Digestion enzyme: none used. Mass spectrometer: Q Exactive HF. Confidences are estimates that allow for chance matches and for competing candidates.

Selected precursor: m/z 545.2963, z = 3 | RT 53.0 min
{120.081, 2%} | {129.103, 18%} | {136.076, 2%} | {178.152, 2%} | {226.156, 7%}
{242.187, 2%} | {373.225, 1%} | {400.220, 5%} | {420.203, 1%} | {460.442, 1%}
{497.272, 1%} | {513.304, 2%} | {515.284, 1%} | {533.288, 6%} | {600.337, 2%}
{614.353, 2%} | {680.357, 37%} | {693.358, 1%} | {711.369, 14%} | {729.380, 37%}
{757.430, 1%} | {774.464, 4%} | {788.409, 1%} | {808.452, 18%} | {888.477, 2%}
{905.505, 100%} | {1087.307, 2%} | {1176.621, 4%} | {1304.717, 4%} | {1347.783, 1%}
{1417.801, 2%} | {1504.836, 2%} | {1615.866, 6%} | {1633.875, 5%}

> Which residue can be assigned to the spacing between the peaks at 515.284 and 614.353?
The residue mass of valine (V) is 99.068, which matches the gap of 99.069.

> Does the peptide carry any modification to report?
No, none to report.

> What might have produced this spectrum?
ESLKGVDPKFLRNM (0.99)

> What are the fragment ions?
- 120.081: imm(F)
- 226.156: internal PK
- 242.187: internal LK
- 373.225: internal PKF
- 400.220: internal KGVD
- 420.203: y3
- 497.272: b5-H2O
- 515.284: b5
- 533.288: y4
- 614.353: b6
- 680.357: y5
- 711.369: b7-H2O
- 729.380: b7
- 808.452: y6
- 888.477: y7-NH3
- 905.505: y7
- 1176.621: y10
- 1304.717: y11
- 1417.801: y12
- 1504.836: y13
- 1633.875: p

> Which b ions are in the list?
b5, b6 and b7.

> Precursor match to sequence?
Error in ppm: +0.8 (calculated m/z 545.2959).

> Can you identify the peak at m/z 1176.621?
The identity of the m/z 1176.621 peak is y10: the last 10 residues (GVDPKFLRNM), charge 1+.